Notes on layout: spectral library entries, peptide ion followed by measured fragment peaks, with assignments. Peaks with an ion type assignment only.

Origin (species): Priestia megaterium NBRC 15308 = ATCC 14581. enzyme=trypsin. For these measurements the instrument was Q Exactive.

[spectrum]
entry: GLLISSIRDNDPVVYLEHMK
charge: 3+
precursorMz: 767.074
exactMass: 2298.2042
284.197 100 <b3>, 1184.625 94 <b11>, 415.211 87 <y3>, 820.401 83 <y6>, 919.469 78 <y7>, 1115.589 77 <y9>, 171.112 72 <b2>, 269.106 66 <internal HM>, 1902.935 56 <y16>, 657.338 45 <y5>
544.254 41 <y4>, 199.180 41 <internal LL-CO>, 267.108 31 <internal EH>, 169.133 31 <internal PV-CO>, 278.153 30 <y2>, 526.245 25 <y4-H2O>, 249.098 25 <internal EH-H2O>, 197.128 23 <internal PV>, 380.192 21 <internal LEH>, 398.148 19 <internal EHM>
543.256 19 <internal YLEH>, 1008.520 14 <y17 2+>, 296.196 13 <internal PVV>, 397.201 12 <y3-H2O>, 1018.531 10 <y8>, 501.204 10 <internal RDND>, 227.175 9 <internal LL>
Est. probability: 0.99

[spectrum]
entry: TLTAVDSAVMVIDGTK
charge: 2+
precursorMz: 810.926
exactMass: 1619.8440
187.144 100 <a2>, 215.139 47 <b2>, 298.176 31 <b3-H2O>, 305.181 29 <y3>, 173.092 24 <internal TA>, 129.102 19 <y1-H2O>, 533.294 18 <y5>, 369.213 15 <b4-H2O>, 145.097 14 <internal TA-CO>, 420.210 14 <y4>
763.403 13 <y7>, 130.086 13 <y1-NH3>, 147.113 13 <y1>, 316.186 11 <b3>, 632.360 10 <y6>, 1020.538 9 <y10>, 272.161 8 <internal TAV>, 1135.567 8 <y11>, 197.129 8 <b2-H2O>, 254.149 6 <internal TAV-H2O>
862.474 6 <y8>, 373.171 5 <internal AVDS>, 389.184 5 <internal SAVM>, 274.103 5 <internal DSA>, 933.507 4 <y9>, 155.081 4 <internal TA-H2O>, 468.282 4 <b5-H2O>, 231.116 3 <internal VM>
Est. probability: 0.99